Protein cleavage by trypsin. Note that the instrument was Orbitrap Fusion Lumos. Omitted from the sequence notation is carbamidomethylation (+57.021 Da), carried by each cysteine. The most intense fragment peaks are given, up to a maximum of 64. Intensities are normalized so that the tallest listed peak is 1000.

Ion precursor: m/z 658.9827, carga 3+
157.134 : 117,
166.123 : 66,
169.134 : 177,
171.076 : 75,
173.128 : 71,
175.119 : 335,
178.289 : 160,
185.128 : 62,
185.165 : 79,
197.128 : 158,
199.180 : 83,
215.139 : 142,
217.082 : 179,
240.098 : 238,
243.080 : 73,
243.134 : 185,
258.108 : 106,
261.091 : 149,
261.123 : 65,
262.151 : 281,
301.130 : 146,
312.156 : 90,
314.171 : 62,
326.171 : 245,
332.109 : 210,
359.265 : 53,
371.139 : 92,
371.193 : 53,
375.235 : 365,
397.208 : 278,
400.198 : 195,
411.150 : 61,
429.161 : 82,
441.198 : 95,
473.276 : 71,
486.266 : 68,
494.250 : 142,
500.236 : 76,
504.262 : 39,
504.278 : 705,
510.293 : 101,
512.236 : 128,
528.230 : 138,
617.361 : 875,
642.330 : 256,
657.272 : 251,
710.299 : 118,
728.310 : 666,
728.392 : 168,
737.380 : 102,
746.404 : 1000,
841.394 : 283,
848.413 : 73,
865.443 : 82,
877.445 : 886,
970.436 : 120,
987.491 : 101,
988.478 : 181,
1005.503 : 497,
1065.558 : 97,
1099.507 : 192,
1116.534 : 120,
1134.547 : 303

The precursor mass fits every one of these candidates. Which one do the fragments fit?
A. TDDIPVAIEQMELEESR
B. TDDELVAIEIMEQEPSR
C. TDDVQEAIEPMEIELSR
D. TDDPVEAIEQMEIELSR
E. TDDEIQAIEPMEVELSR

D

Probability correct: 0.99
Fragment annotation: 157.134 is internal-AI-CO, 169.134 is internal-PV-CO, 175.119 is y1, 185.128 is internal-AI, 197.128 is internal-PV, 215.139 is internal-IE-CO, 217.082 is b2, 240.098 is internal-EQ-H2O, 243.080 is internal-ME-H2O, 243.134 is internal-IE, 258.108 is internal-EQ, 261.091 is internal-ME, 262.151 is y2, 312.156 is internal-DPV, 314.171 is internal-EAI, 326.171 is internal-PVE, 332.109 is b3, 371.193 is internal-IEQ, 375.235 is y3, 397.208 is internal-PVEA, 411.150 is b4-H2O, 429.161 is b4, 441.198 is internal-DPVE, 486.266 is y4-H2O, 494.250 is y8-H2O++, 500.236 is a5, 504.278 is y4, 510.293 is internal-PVEAI, 528.230 is b5, 617.361 is y5, 657.272 is b6, 710.299 is b7-H2O, 728.310 is b7, 728.392 is y6-H2O, 746.404 is y6, 841.394 is b8, 877.445 is y7, 970.436 is b9, 987.491 is y8-H2O, 988.478 is y8-NH3, 1005.503 is y8, 1116.534 is y9-H2O, 1134.547 is y9